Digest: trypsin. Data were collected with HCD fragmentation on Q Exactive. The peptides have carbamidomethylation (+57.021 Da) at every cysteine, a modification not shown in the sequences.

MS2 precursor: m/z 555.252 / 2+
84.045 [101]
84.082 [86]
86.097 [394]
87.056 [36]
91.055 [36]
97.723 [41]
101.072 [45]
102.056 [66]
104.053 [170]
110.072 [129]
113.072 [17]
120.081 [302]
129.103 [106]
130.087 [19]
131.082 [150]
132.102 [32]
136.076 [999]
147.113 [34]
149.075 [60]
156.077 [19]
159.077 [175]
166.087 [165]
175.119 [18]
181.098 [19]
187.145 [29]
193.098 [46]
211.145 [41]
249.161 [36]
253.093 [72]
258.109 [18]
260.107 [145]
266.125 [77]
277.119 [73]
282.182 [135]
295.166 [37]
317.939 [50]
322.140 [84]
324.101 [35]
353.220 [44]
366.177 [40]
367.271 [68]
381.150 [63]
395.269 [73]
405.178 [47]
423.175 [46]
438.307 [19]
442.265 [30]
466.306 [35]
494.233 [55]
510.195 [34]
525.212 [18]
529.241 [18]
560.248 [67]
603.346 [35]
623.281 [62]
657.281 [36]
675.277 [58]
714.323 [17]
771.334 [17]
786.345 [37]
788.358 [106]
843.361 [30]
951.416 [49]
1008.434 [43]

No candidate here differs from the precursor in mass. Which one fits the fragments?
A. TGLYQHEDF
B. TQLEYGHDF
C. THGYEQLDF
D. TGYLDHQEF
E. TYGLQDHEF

Option D. Matched b and y fragment ions: 5 for A, 2 for B, 2 for C, 8 for D and 5 for E.

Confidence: 99%
Annotated peaks:
mz,ion
136.076,immonium Y
86.097,immonium L/I
120.081,immonium F
159.077,b2
166.087,y1
131.082,a2
110.072,immonium H
788.358,y6
84.045,immonium E-H2O
322.140,b3
266.125,internal HQ
277.119,y2-H2O
253.093,internal DH
560.248,y4
102.056,immonium E
381.150,internal DHQ
675.277,y5
494.233,internal LDHQ
951.416,y7
405.178,y3-H2O
101.072,immonium Q
1008.434,y8
366.177,internal LDH
510.195,internal DHQE
529.241,internal YLDH
258.109,internal QE
771.334,y6-NH3